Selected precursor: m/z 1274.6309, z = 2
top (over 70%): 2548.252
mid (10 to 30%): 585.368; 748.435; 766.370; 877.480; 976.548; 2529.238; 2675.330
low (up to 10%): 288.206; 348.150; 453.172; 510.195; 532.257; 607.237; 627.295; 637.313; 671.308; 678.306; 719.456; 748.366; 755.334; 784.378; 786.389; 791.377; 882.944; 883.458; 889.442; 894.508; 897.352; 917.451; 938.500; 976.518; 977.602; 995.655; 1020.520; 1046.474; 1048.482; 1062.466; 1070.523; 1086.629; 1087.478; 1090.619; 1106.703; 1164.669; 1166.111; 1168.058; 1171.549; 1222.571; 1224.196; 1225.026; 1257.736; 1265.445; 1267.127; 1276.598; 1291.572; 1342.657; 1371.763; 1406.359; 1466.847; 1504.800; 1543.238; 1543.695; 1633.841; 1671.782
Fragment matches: 288.206 is y2 | 348.150 is b3-H2O | 585.368 is y5 | 671.308 is b6 | 748.435 is y6 | 766.370 is b7-H2O | 784.378 is b7 | 877.480 is y7 | 882.944 is y15++ | 976.548 is y8 | 1046.474 is b9 | 1257.736 is y11 | 1291.572 is b11 | 1371.763 is y12 | 1633.841 is y14 | 1671.782 is b15 | 2548.252 is parent
Matches:
  TTYFGTIMMMNPALVEYPISLR (99%)
Matched intensity: 56%
Backbone bonds with an ion: 11 of 21
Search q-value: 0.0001

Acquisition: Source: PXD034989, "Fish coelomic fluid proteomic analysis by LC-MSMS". The sample was digested using trypsin. The data come from timsTOF Pro.